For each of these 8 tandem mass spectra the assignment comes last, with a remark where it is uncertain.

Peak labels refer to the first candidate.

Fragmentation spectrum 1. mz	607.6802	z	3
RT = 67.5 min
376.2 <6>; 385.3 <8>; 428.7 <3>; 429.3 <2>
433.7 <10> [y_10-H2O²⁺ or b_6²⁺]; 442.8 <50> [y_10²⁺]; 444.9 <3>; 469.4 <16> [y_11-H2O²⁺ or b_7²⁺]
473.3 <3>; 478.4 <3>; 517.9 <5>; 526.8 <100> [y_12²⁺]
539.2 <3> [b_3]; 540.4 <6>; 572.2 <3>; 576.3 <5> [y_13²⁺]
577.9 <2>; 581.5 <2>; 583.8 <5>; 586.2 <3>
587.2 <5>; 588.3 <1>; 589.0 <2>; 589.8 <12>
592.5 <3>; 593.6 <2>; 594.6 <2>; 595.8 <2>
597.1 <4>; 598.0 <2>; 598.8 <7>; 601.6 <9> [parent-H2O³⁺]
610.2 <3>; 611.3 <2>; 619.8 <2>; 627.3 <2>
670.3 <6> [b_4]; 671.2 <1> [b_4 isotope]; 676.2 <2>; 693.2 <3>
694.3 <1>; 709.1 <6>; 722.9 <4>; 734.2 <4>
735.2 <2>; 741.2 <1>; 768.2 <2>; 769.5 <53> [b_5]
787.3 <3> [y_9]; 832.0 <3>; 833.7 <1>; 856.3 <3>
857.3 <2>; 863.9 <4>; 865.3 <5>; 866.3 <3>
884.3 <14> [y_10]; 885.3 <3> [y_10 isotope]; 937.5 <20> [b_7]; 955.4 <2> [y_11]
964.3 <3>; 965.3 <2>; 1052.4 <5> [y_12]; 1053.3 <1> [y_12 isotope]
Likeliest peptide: (tmt)-VLPMVPAPPGSSAAAAR (confidence 90%)
Calculated mass: 1820.0181 Da | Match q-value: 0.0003 | Order taken from the database: V1-P3, P9-R17

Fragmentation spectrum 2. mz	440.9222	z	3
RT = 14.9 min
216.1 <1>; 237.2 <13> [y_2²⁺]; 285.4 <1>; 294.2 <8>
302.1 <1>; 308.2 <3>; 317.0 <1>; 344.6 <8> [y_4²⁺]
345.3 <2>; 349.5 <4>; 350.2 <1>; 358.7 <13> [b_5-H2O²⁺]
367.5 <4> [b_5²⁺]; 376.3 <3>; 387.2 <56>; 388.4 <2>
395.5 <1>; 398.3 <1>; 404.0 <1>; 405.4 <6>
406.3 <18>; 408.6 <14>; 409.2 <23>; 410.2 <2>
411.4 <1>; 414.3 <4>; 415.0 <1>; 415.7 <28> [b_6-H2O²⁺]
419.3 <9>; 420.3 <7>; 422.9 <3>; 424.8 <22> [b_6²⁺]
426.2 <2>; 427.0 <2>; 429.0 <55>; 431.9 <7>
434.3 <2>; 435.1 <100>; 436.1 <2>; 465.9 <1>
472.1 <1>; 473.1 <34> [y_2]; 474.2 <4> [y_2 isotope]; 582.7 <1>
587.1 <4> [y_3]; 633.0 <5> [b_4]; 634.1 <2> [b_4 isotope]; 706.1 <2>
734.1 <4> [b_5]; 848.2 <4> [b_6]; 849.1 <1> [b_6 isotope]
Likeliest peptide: (tmt)-SQTSTNPK(tmt) (confidence 98%)
Calculated mass: 1319.7451 Da | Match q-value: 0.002 | Order taken from the database: S1-S4, P7-K8

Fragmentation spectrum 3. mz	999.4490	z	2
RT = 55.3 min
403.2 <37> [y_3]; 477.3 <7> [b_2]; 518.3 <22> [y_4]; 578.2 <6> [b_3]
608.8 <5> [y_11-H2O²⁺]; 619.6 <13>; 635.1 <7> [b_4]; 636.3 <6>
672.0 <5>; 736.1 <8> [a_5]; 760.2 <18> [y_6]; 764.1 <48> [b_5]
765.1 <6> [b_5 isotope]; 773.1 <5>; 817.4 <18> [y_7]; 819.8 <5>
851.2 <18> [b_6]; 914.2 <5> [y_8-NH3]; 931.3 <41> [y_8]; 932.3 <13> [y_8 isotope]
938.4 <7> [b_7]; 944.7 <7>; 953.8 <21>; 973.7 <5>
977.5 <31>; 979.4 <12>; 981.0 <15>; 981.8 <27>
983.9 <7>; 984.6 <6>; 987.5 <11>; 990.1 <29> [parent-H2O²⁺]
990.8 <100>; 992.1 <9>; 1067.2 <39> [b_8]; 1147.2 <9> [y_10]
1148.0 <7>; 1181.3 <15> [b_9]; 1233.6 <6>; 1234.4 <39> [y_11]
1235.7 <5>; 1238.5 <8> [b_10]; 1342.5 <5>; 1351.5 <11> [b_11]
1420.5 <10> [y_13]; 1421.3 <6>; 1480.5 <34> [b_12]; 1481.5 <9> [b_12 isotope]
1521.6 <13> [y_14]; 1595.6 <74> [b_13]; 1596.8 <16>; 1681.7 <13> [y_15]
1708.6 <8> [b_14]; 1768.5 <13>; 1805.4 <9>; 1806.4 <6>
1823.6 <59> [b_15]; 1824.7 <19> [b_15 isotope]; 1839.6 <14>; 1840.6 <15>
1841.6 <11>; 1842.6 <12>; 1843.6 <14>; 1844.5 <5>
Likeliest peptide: (tmt)-SC(cam)TGESSENGLEDIDR (confidence 99%)
Calculated mass: 1996.8847 Da | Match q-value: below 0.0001 | Order taken from the database: none

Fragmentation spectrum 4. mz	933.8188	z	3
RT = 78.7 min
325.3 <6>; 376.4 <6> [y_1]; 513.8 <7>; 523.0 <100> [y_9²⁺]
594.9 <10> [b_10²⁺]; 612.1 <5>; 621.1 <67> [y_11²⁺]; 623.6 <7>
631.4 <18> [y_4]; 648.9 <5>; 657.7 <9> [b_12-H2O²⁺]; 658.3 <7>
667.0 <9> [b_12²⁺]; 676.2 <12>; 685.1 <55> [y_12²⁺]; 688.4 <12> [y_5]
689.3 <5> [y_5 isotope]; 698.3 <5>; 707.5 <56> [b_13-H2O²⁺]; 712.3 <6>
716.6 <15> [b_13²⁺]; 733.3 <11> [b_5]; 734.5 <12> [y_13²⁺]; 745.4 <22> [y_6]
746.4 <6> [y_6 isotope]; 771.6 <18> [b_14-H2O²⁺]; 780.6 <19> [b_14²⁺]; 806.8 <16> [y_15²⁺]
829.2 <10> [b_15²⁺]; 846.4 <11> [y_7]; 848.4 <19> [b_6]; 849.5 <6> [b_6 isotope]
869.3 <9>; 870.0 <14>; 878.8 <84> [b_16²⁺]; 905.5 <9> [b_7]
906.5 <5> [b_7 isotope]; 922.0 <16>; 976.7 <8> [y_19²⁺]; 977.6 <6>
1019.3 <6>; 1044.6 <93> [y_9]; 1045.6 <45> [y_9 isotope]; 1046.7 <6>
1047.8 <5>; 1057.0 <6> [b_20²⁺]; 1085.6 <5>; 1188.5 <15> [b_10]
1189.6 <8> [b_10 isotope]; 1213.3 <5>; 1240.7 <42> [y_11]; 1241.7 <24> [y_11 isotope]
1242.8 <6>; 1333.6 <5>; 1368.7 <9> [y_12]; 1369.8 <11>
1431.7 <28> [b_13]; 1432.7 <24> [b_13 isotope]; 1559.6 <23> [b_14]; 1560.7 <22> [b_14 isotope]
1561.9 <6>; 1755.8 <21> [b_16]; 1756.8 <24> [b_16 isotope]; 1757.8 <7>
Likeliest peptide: (tmt)-STDSLDGPGEGSVQPVPTTGGPGTK(tmt) (confidence 99%)
Calculated mass: 2798.4340 Da | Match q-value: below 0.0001 | Order taken from the database: S1-L5, P8-E10, G11-S12, P17-T18, P22-T24

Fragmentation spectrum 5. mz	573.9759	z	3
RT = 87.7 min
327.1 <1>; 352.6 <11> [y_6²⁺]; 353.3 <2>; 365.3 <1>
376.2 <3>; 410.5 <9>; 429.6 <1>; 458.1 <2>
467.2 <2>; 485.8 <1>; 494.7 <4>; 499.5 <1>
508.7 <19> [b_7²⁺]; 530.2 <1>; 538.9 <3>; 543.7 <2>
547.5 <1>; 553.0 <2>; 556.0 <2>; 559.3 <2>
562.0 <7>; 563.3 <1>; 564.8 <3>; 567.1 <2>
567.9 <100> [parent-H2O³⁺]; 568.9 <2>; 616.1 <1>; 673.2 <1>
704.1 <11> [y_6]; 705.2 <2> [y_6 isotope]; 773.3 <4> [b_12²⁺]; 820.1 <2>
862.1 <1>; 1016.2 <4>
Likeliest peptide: (tmt)-LQEEEGTPFTAIR (confidence 60%); something else (confidence 40%)

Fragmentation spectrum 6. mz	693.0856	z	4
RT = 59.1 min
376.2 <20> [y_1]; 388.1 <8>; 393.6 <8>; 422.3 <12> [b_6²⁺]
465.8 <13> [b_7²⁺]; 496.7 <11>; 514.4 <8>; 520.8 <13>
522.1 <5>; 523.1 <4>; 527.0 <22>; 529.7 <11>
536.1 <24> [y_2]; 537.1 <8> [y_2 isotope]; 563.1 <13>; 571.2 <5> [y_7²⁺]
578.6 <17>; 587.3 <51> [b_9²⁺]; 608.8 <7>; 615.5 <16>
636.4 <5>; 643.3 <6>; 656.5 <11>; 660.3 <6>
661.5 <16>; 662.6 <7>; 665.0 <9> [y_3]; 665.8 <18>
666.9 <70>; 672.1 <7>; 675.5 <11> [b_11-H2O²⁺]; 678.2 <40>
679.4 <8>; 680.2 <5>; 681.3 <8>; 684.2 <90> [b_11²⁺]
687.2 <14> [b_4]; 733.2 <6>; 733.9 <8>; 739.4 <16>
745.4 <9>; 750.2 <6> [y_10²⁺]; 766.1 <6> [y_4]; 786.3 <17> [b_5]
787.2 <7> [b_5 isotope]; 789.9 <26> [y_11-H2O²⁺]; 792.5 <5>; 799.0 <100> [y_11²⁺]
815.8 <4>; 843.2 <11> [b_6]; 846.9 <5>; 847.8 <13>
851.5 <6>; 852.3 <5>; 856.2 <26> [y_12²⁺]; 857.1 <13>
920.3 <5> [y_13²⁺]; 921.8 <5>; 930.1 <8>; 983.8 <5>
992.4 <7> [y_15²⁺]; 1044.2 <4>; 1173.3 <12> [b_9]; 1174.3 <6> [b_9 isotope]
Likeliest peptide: (tmt)-TELNVGSQDPPNFNTC(cam)TEC(cam)K(tmt) (confidence 99%)
Calculated mass: 2768.3151 Da | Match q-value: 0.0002 | Order taken from the database: T1-N4, N12-F13, N14-C16

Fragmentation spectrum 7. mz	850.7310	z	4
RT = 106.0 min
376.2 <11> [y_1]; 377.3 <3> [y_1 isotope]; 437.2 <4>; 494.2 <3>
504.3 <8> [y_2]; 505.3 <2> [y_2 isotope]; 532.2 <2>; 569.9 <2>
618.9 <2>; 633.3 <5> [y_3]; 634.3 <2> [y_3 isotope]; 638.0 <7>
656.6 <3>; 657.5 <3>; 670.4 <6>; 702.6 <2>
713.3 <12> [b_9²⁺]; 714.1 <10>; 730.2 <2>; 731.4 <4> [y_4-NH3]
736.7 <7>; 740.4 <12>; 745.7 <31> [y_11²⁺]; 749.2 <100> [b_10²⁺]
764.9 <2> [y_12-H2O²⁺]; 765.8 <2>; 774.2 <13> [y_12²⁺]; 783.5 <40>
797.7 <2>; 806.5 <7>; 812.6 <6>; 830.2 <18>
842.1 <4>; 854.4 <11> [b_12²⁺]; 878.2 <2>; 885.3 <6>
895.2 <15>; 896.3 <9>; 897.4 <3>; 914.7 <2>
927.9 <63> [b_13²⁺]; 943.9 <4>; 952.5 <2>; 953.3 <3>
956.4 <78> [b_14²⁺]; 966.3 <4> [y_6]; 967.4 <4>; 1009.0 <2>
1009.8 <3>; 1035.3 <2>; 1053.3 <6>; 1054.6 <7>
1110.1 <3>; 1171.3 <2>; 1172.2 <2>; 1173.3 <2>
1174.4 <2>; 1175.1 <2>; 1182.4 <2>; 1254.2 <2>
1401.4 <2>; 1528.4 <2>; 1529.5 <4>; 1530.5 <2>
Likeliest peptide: (tmt)-K(tmt)PLDDTLALAPLFGPPLESAFDEQK(tmt) (confidence 99%)
Calculated mass: 3398.8946 Da | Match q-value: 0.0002 | Order taken from the database: K1-L9, P11-L12, P15-S19, A20-D22

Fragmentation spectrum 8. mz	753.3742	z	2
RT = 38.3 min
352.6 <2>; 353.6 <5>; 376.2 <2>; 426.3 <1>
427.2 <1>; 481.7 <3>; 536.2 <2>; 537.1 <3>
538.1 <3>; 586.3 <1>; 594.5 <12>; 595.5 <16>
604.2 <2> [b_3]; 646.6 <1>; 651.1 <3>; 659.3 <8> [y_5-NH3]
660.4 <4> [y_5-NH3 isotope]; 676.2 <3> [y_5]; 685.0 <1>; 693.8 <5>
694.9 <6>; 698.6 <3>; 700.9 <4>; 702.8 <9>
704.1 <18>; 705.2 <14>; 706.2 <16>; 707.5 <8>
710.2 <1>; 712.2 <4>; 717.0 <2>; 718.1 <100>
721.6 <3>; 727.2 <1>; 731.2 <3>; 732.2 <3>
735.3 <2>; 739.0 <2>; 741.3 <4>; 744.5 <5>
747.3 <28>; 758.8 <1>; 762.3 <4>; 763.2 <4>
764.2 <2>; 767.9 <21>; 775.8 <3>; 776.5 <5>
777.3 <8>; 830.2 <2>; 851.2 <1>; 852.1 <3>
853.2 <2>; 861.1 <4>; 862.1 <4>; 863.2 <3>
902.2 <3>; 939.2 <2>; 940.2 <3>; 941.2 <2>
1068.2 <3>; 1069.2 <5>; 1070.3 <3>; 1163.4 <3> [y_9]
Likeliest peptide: (tmt)-LC(cam)TPENINC(cam)R (confidence 90%)
Calculated mass: 1504.7329 Da | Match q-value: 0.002 | Order taken from the database: C2-T3, P4-E5, N6-R10

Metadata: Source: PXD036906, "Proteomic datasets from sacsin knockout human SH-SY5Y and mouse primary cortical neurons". Species sampled: Mus musculus. Digestion enzyme: trypsin. Which fragmentation method? CID. Low-resolution MS/MS; allow 0.5 m/z on fragment masses.